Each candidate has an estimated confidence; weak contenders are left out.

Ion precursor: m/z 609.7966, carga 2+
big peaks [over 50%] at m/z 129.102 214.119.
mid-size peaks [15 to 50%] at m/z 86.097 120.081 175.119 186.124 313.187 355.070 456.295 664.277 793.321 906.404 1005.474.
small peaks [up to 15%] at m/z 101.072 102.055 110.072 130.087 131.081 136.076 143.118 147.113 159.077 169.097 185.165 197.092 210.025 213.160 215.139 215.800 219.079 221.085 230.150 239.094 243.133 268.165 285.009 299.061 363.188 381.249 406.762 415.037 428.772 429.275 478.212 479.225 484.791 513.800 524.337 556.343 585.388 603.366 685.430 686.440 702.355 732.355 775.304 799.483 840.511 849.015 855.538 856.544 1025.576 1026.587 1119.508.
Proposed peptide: VNVLEGEDSEK
How sure: confident
Chemical formula: C50H83N13O22
Monoisotopic mass: 1217.5776 Da
Mass error: +0.9 ppm
Share of listed intensity explained: 56%
Cleavages seen: 8 of 10
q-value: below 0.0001
Observed mass: 1217.579 Da
Stretches of unproven order: G6-E7, S9-E10
Annotation:
  86.097 immonium L/I
  102.055 immonium E
  129.102 y1-H2O
  130.087 y1-NH3
  147.113 y1
  185.165 int(VL-CO)
  186.124 a2
  197.092 b2-NH3
  213.160 int(VL)
  214.119 b2
  215.139 int(LE-CO)
  243.133 int(LE)
  313.187 b3
  363.188 y3
  478.212 y4
  664.277 y6
  775.304 y7-H2O
  793.321 y7
  906.404 y8
  1005.474 y9
  1119.508 y10

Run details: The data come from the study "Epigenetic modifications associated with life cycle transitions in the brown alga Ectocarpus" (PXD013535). Organism(s): Ectocarpus siliculosus. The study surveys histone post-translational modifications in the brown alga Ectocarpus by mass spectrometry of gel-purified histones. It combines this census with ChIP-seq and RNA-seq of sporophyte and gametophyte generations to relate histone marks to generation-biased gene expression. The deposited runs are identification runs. Sample conditions: strain: Ec32; material: histones from isolated nuclei; extract: acid-extracted histones, SDS-PAGE gel band, protease digest. Enzymatic digestion was performed using trypsin. Fragmentation by HCD; spectra measured on Q Exactive HF-X.